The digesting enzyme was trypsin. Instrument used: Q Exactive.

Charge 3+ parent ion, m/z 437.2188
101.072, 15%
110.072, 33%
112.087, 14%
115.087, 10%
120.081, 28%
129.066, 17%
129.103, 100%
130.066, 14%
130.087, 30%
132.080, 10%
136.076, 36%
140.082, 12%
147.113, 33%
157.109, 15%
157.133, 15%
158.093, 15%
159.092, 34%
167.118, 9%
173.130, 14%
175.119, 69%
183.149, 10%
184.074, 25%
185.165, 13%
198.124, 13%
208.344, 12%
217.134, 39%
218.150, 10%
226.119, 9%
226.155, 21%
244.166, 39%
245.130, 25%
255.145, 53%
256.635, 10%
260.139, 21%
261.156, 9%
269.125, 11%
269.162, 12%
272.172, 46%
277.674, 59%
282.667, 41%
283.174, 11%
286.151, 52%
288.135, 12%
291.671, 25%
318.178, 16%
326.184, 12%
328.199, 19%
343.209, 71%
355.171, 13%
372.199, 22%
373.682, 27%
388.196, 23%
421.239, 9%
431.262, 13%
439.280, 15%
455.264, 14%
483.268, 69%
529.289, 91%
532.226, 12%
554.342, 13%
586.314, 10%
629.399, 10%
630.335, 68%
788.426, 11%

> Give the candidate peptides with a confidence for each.
RES[Phospho]KVTWAPR - near certain, 99%

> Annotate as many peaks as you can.
112.087: imm(R-NH3)
157.109: y1-H2O
158.093: y1-NH3
159.092: imm(W)
175.119: y1
255.145: y2-NH3
256.635: y4-NH3++
269.125: b2-NH3
272.172: y2
286.151: b2
291.671: b5-H3PO4++
326.184: y3-NH3
343.209: y3
355.171: b3-H3PO4
483.268: b4-H3PO4
529.289: y4
630.335: y5